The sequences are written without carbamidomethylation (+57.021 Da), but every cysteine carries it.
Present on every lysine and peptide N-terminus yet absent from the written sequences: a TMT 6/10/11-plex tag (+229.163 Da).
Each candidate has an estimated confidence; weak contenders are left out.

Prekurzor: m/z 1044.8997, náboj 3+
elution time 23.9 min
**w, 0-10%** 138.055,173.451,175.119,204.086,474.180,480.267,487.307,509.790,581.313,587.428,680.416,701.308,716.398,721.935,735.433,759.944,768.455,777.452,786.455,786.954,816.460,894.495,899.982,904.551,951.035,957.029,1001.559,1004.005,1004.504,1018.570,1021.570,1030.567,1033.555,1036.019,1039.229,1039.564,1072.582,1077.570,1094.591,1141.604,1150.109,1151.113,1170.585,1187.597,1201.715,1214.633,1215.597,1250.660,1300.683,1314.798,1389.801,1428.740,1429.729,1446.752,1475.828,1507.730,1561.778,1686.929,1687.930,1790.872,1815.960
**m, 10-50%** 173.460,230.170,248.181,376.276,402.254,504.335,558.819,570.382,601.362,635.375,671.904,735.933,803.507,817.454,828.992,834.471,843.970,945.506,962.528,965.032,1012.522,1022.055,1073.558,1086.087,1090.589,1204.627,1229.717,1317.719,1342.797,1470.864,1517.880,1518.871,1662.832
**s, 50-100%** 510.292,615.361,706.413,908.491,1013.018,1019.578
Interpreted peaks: b5++ at 510.292, b5+ at 1019.578, b7++ at 615.361, y4+ at 706.413, b12++ at 908.491, y1+ at 376.276, b11++ at 843.970, y5+ at 834.471, b8++ at 671.904, y3+ at 635.375, y8+ at 1204.627, y2+ at 504.335, y6+ at 962.528, cleaved tag at 230.170, b9++ at 735.933, b7+ at 1229.717, b8+ at 1342.797, b3++ at 402.254, y7+ at 1090.589, b6++ at 558.819, b13++ at 965.032, y9+ at 1317.719, b3+ at 803.507, y6-NH3+ at 945.506, b9+ at 1470.864, b14++ at 1022.055, y7-NH3+ at 1073.558, y12+ at 1662.832, b15++ at 1086.087, prec-NH3+++ isotope at 1039.564, b1+ at 587.428, y8-NH3+ at 1187.597, b15-NH3++ at 1077.570, a7+ at 1201.715, y10+ at 1446.752, y11+ at 1561.778, b11+ isotope at 1687.930, b10++ isotope at 786.954, a8+ at 1314.798, b16-NH3++ at 1141.604, b10++ at 786.455, b4+ at 904.551, b11+ at 1686.929, b16++ at 1150.109, b12+ at 1815.960, y2-NH3+ at 487.307, y10-NH3+ at 1429.729, y10-H2O+ at 1428.740, b12-NH3++ at 899.982, y9-NH3+ at 1300.683, b5-H2O+ at 1001.559, b10-H2O++ at 777.452, prec-NH3+++ at 1039.229, int(QTDE) at 474.180
Candidates, best first:
1. KTDTDPLLQTDELNQQQAMQK - 0.99
Calculated monoisotopic mass: 3131.6741 Da
Backbone bonds with an ion: 19 of 20
Measured neutral mass: 3131.677 Da

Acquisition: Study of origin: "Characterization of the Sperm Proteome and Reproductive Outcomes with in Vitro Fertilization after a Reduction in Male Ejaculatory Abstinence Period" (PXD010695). The sample under study is from Homo sapiens. Sample conditions: material: sperm from semen; clinical group: normal. The peptides result from digestion with trypsin. The instrument was Orbitrap Fusion, and the fragmentation method was HCD.